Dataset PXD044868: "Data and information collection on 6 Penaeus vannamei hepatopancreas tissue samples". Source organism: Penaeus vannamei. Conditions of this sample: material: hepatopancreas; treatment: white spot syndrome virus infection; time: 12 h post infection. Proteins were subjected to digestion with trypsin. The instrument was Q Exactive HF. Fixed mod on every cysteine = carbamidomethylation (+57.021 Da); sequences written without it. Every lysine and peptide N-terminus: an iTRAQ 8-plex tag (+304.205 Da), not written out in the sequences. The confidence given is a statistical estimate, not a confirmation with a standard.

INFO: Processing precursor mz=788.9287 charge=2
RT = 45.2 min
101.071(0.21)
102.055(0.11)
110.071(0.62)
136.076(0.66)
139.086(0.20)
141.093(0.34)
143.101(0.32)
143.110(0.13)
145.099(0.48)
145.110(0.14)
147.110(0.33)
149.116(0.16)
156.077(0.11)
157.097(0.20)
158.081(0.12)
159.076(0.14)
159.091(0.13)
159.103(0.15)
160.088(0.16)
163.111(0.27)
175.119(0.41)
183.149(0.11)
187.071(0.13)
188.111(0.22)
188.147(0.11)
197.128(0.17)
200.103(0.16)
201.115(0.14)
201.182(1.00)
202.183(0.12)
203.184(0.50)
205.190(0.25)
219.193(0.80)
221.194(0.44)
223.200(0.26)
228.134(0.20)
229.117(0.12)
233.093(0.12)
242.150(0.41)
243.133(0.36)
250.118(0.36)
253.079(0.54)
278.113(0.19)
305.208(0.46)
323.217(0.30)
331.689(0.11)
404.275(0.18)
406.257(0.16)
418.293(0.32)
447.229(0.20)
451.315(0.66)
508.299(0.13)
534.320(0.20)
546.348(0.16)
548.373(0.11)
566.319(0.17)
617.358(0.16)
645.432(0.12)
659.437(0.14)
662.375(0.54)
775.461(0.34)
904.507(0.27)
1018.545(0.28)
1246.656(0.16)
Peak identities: 406.257 [b1] | 534.320 [b2] | 662.375 [b3] | 775.461 [b4] | 904.507 [b5] | 1018.545 [b6] | 1246.656 [b8] | 242.150 [y2-H2O] | 243.133 [y2-NH3] | 101.071 [immonium Q] | 102.055 [immonium E]
Assignment: TQQIENLDAQL (confidence 85%)
Monoisotopic mass: 1575.8411 Da
Intensity explained: 18%
From protein: Sorting nexin-2 (C7M84_008684, A0A3R7PPB6)
Protein positions: 558-568
Organism: Penaeus vannamei
Precursor neutral mass: 1575.843 Da
Specificity: one end was not made by the enzyme
Order taken from the database: L7-D8, A9-L11